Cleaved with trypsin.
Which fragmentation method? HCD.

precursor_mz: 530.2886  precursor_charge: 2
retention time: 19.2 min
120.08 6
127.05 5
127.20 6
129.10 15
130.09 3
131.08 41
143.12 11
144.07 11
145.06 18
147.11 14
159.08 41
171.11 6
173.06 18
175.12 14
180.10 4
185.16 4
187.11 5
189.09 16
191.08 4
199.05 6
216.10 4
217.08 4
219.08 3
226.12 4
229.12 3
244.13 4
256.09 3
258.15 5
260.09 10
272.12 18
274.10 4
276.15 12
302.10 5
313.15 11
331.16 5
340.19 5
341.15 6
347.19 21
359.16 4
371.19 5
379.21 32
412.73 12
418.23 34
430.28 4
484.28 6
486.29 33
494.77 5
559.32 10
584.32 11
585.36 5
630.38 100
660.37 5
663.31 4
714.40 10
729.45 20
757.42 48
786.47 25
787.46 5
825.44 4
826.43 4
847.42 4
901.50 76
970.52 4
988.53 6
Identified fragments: 147.11 y1 +K, 276.15 y2 +E, 347.19 y3 +A, 418.23 y4 +A, 630.38 y6 +VL, 729.45 y7 +V, 786.47 y8 +G, 901.50 y9 +N[+0.9840], 988.53 y10 +S, 494.77 y10++, 159.08 b2 +AS, 274.10 b3 +N[+0.9840], 129.10 y1-H2O, 130.09 y1-NH3, 258.15 y2-H2O, 970.52 y10-H2O, 256.09 b3-H2O, 131.08 a2, 145.06 internal N[+0.9840]G-CO, 173.06 internal N[+0.9840]G, 260.09 internal SN[+0.9840]G, 272.12 internal N[+0.9840]GV, 359.16 internal SN[+0.9840]GV, 371.19 internal N[+0.9840]GVV
Candidate: ASN[+0.9840]GVVLAAEK, 0.99
PTMs: deamidation on N3 | Monoisotopic mass: 1058.5608 Da | Precursor error: +1.8 ppm | Share of listed intensity explained: 59% | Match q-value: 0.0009 | From protein: Proteasome subunit alpha type (PSMA2, A0A2B4SWD0) | Protein positions: 39-49 | Species: Stylophora pistillata | Observed mass: 1058.563 Da | Order not fixed by the main ion series: V6-L7